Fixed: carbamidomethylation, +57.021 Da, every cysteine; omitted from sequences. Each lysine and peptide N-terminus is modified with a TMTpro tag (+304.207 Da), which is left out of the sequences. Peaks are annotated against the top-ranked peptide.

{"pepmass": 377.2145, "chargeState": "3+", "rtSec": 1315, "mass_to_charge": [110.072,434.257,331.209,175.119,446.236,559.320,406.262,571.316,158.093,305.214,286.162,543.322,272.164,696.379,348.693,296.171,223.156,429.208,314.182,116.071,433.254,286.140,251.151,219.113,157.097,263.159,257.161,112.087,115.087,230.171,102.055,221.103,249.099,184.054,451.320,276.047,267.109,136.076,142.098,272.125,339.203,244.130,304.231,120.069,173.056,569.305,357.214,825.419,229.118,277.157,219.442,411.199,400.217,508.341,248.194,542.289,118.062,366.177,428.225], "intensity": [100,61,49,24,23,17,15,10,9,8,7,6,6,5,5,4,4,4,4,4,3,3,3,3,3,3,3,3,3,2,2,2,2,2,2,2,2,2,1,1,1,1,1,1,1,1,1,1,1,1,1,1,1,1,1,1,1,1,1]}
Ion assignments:
y1+ +R	175.119
y3+ +GV	331.209
y4+ +D	446.236
y5+ +L	559.320
y6+ +H	696.379
y6++	348.693
b1+ +E	434.257
b2+ +H	571.316
b2++	286.162
b4++ +LD	400.217
y1-NH3+	158.093
y2-NH3+	257.161
y3-NH3+	314.182
y4-H2O+	428.225
y4-NH3+	429.208
y5-NH3+	542.289
b2-H2O++	277.157
a1+	406.262
a2+	543.322
GV internal	157.097
DG internal	173.056
HL-CO internal	223.156
LD internal	229.118
HL internal	251.151
DGV internal	272.125
LDG internal	286.140
HLD internal	366.177
imm. E	102.055
imm. H	110.072
imm. R-NH3	112.087
whole tag	305.214
Shortlist:
  EHLDGVR (prob. 99%)
Modified residues: only the fixed ones; Calculated mass: 1128.6212 Da; Mass error: +0.4 ppm; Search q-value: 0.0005

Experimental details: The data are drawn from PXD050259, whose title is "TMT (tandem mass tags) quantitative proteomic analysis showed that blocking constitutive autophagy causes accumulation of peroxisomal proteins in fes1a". Organism: Arabidopsis thaliana. Sample details: material: seedlings; medium: MS solid medium. Peptides were produced with trypsin as the protease. Tandem mass spectra were obtained on Q Exactive HF by means of HCD fragmentation.